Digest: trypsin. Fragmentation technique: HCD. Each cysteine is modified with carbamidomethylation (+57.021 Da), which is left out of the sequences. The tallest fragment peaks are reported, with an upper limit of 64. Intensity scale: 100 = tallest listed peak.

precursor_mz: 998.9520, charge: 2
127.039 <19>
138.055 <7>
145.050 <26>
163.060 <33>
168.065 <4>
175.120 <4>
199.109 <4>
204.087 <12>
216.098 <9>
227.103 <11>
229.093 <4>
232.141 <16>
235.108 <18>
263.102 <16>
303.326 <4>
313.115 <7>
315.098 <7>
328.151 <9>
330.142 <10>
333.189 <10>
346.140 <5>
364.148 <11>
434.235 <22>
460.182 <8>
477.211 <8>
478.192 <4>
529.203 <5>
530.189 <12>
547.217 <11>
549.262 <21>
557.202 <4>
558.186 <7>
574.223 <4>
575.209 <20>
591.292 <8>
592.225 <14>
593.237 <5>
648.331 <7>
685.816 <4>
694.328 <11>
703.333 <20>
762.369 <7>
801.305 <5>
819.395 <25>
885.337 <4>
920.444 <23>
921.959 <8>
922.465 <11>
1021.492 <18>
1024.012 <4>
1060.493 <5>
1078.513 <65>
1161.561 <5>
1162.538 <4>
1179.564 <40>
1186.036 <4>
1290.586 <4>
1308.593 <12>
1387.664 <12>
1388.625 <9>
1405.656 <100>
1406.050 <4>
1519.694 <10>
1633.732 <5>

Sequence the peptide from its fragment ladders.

The uncharged mass of the precursor at m/z 998.9520 (2+) is 1995.889 Da.

y-ion ladder, read starting at the C-terminus, from H2O plus a proton (19.018):
y1 175.120: +156.102 = R
y2 232.141: +57.021 = G
y3 333.189: +101.048 = T
y4 434.235: +101.046 = T
y5 549.262: +115.027 = D
y6 648.331: +99.069 = V
y7 762.369: +114.038 = N
y8 819.395: +57.026 = G
y9 920.444: +101.049 = T
y10 1021.492: +101.048 = T
y11 1078.513: +57.021 = G
y12 1179.564: +101.051 = T
y13 1308.593: +129.029 = E
y14 1405.656: +97.063 = P
y15 1519.694: +114.038 = N
y16 1633.732: +114.038 = N
Subtract the last y ion from the whole peptide (MH+): 363.16 = residues not identified by this step

b ions in order from the N-terminus, measured from a proton (1.007):
b2 263.102: +262.095 = a gap that could be D + F, or M + M
b3 364.148: +101.046 = T
b4 478.192: +114.044 = N

Partial sequence: <gap 262.095>TNNPETGTTGNVDTTGR.

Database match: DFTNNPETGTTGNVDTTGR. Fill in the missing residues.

DF weighs 262.095, for the gap of 262.095.
The peptide's calculated mass is 1995.877 Da.

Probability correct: 99%
Peak identities:
* 175.120 = y1
* 232.141 = y2
* 333.189 = y3
* 434.235 = y4
* 549.262 = y5
* 648.331 = y6
* 762.369 = y7
* 819.395 = y8
* 920.444 = y9
* 1021.492 = y10
* 1078.513 = y11
* 1179.564 = y12
* 1308.593 = y13
* 1405.656 = y14
* 703.333 = y14²⁺
* 1519.694 = y15
* 1633.732 = y16
* 263.102 = b2
* 364.148 = b3
* 478.192 = b4
* 1060.493 = y11-H2O
* 1161.561 = y12-H2O
* 1162.538 = y12-NH3
* 1290.586 = y13-H2O
* 1388.625 = y14-NH3
* 694.328 = y14-H2O²⁺
* 346.140 = b3-H2O
* 460.182 = b4-H2O
* 574.223 = b5-H2O
* 575.209 = b5-NH3
* 801.305 = b7-NH3
* 235.108 = a2
* 199.109 = int PE-CO
* 216.098 = int TN
* 227.103 = int PE
* 229.093 = int NN
* 328.151 = int PET
* 330.142 = int TNN
* 477.211 = int FTNN